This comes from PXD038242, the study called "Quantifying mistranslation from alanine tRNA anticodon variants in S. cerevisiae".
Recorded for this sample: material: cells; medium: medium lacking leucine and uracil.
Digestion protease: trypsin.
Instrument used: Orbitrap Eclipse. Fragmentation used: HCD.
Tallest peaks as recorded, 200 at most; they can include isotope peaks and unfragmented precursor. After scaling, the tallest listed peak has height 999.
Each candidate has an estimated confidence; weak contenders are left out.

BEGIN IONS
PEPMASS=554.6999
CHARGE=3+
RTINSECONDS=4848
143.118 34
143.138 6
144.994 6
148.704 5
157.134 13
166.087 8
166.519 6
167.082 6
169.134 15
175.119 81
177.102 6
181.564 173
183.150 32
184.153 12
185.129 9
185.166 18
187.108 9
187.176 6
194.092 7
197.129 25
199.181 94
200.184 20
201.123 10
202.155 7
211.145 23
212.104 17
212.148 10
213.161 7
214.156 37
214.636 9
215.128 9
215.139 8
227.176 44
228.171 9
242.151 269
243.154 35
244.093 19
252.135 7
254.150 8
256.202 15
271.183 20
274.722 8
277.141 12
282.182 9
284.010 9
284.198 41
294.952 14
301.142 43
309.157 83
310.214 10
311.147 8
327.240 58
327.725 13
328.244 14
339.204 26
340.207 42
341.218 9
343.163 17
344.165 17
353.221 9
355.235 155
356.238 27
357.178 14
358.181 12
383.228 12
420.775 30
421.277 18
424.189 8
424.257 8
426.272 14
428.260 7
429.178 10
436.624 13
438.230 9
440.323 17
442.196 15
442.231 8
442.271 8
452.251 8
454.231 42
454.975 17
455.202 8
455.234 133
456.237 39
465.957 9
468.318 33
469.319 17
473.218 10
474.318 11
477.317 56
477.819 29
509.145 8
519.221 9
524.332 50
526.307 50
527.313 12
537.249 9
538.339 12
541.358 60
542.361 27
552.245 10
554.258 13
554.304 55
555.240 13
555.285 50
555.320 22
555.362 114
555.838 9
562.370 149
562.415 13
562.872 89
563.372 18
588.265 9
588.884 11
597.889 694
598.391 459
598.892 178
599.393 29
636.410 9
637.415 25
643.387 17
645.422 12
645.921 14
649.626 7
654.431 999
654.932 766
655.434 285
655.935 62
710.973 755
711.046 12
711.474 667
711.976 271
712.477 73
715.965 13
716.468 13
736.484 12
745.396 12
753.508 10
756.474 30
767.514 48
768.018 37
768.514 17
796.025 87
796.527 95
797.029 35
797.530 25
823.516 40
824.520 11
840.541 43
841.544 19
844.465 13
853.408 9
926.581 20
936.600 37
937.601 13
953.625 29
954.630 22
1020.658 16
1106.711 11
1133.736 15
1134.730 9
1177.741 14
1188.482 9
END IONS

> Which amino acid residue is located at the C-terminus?
Arginine (R).

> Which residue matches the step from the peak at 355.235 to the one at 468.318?
The separation is 113.083, consistent with leucine or isoleucine (L/I) at residue mass 113.084.

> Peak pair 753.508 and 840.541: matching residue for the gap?
The residue mass of serine (S) is 87.032, which matches the gap of 87.033.

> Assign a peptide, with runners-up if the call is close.
1. AGIIIAK(+42.01)LSVIPIRR: confident, 99%

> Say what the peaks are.
y1 +R 175.119, y4 +PIR 541.358, y4(2+) 271.183, y5(2+) +I 327.725, y6 +V 753.508, y7 +S 840.541, y7(2+) 420.775, y8 +L 953.625, y8(2+) 477.317, y9(2+) +K(+42.01) 562.370, y10(2+) +A 597.889, y12(2+) +II 710.973, y12(3+) 474.318, y13(2+) +I 767.514, y14(2+) +G 796.025, b3 +AGI 242.151, b4 +I 355.235, b5 +I 468.318, y4-17 524.332, y5-17 637.415, y6-17 736.484, y7-17 823.516, y8-17 936.600, y9-17 1106.711, y10-17 1177.741, y10-18(2+) 588.884, y11-18(2+) 645.422, y11-17(2+) 645.921, a3 214.156, a4 327.240, a5 440.323, int(IA-28) 157.134, int(IP-28) 183.150, int(IA) 185.129, int(VI-28) 185.166, int(SV) 187.108, int(II-28) 199.181, int(LS) 201.123, int(IP) 211.145, int(VI) 213.161, int(II) 227.176, int(K(+42.01)L-28) 256.202, int(K(+42.01)L) 284.198, int(VIP) 310.214, K(ac) immonium 143.118, int(II-28) isotope 200.184, b3 isotope 243.154, a4 isotope 328.244, b4 isotope 356.238, y7(2+) isotope 421.277, b5 isotope 469.319, y8(2+) isotope 477.819, y4 isotope 542.361, y9(2+) isotope 562.872, y9(2+) 2nd isotope 563.372, y10(2+) isotope 598.391, y10(2+) 2nd isotope 598.892, y10(2+) 3rd isotope 599.393, y12(2+) isotope 711.474, y12(2+) 2nd isotope 711.976, y12(2+) 3rd isotope 712.477, y13(2+) isotope 768.018, y13(2+) 2nd isotope 768.514, y14(2+) isotope 796.527, y14(2+) 2nd isotope 797.029, y14(2+) 3rd isotope 797.530, y7-17 isotope 824.520, y7 isotope 841.544, y8-17 isotope 937.601, y8 isotope 954.630